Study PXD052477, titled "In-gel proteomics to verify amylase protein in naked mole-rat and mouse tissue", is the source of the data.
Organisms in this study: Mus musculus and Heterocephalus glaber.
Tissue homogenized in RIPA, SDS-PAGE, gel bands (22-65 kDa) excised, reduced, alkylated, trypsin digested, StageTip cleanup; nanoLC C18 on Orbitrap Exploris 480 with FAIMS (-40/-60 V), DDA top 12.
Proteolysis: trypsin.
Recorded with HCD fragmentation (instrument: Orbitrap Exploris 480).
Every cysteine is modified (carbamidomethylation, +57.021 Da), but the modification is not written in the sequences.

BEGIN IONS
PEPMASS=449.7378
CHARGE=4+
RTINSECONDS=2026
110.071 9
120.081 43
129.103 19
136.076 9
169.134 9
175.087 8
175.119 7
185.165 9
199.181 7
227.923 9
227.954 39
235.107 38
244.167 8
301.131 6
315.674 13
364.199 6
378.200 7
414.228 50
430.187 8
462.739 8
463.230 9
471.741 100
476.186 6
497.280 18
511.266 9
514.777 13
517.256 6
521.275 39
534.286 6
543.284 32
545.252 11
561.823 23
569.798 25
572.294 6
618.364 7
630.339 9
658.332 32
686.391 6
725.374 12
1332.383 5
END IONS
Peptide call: LPHYFPVDSSRPAGPR
How sure: 0.90
Not ruled out: n/a
Mods: none
Chemical formula: C82H122N24O22
Error: +3.1 ppm
Share of listed intensity explained: 59%
Bond coverage: 7 of 15
Protein: O-acetyl-ADP-ribose deacetylase MACROD1 isoform X1 (Macrod1, A0AAX6PIA8)
Protein's organism: Heterocephalus glaber
Precursor neutral mass: 1794.922 Da
Stretches of unproven order: L1-Y4, S9-R11, P12-P15
Peaks accounted for: 175.119 -> y1, 497.280 -> y5, 414.228 -> y8++, 471.741 -> y9++, 521.275 -> y10++, 569.798 -> y11++, 511.266 -> b4, 658.332 -> b5, 378.200 -> b6++, 462.739 -> y9-H2O++, 463.230 -> y9-NH3++, 725.374 -> b13-H2O++, 630.339 -> a5, 301.131 -> HY internal, 545.252 -> PHYF internal, 110.071 -> imm. H, 120.081 -> imm. F, 136.076 -> imm. Y